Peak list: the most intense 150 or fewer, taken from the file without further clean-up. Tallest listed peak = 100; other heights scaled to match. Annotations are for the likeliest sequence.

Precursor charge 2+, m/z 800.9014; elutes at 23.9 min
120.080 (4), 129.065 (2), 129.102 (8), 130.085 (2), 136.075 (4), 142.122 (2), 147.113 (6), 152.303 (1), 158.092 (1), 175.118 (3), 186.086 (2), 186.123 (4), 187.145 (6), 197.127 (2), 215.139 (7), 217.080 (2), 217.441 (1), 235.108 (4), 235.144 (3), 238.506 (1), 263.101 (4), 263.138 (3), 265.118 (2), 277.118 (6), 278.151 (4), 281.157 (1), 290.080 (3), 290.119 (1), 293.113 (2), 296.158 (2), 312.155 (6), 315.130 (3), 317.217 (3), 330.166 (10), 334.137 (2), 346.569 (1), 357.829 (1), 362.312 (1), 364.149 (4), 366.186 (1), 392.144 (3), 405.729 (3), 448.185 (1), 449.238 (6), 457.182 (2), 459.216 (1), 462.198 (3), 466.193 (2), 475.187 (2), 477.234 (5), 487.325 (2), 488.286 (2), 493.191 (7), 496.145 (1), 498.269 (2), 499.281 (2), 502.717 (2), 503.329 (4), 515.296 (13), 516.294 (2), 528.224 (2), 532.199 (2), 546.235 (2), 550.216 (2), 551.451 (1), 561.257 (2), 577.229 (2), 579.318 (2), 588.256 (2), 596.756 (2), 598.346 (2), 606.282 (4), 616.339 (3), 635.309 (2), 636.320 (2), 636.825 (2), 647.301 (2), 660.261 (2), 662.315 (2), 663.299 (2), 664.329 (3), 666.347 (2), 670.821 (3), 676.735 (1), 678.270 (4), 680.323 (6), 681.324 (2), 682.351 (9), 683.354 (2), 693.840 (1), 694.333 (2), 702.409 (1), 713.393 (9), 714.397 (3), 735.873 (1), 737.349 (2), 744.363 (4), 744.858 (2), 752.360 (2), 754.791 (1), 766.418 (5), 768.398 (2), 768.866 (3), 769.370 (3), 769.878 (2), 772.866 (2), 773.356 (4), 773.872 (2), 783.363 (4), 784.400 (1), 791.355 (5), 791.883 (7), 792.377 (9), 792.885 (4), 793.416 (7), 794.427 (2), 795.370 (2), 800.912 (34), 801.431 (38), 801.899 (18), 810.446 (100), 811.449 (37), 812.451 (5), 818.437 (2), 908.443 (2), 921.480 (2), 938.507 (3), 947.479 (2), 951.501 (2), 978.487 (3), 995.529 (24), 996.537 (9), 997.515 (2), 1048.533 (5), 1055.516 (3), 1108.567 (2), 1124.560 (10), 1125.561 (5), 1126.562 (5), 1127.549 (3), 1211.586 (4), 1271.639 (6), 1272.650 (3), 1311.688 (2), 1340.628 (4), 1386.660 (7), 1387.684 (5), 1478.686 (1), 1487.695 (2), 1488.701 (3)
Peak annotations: {"147.113": "y1", "515.296": "y4", "616.339": "y5", "713.393": "y6", "810.446": "y7", "405.729": "y7^2+", "938.507": "y8", "995.529": "y9", "498.269": "y9^2+", "1124.560": "y10", "1271.639": "y11", "636.320": "y11^2+", "1386.660": "y12", "693.840": "y12^2+", "1487.695": "y13", "744.363": "y13^2+", "215.139": "b2", "330.166": "b3", "477.234": "b4", "606.282": "b5", "663.299": "b6", "791.355": "b7", "129.102": "y1-H2O", "130.085": "y1-NH3", "793.416": "y7-NH3", "921.480": "y8-NH3", "978.487": "y9-NH3", "197.127": "b2-H2O", "312.155": "b3-H2O", "459.216": "b4-H2O", "588.256": "b5-H2O", "773.356": "b7-H2O", "187.145": "a2", "449.238": "a4", "635.309": "a6", "791.883": "p-H2O^2+", "792.377": "p-NH3^2+", "158.092": "int GQ-CO", "186.086": "int GQ", "217.080": "int TD", "235.108": "int DF-CO", "263.101": "int DF", "277.118": "int FE", "278.151": "int PPT-H2O", "296.158": "int PPT", "315.130": "int EGQ", "334.137": "int FEG", "364.149": "int TDF", "392.144": "int DFE", "462.198": "int FEGQ", "493.191": "int TDFE", "120.080": "Imm-F", "516.294": "y4 isotope", "636.825": "y11^2+ isotope", "714.397": "y6 isotope", "744.858": "y13^2+ isotope", "792.885": "p-NH3^2+ isotope", "811.449": "y7 isotope", "812.451": "y7 2nd isotope", "996.537": "y9 isotope", "1125.561": "y10 isotope", "1126.562": "y10 2nd isotope", "1272.650": "y11 isotope", "1488.701": "y13 isotope"}
Likeliest peptide: ITDFEGQPPTPRDK - 99%
Molecular formula: C70H109N19O24 | Calculated mass: 1599.7893 Da | Precursor error: -0.6 ppm | Intensity explained: 60% | Bonds covered: 11 of 13 | Order not shown by the fragments: P11-D13

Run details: Tandem mass spectra were obtained by HCD. Sample: chemically synthesised peptides.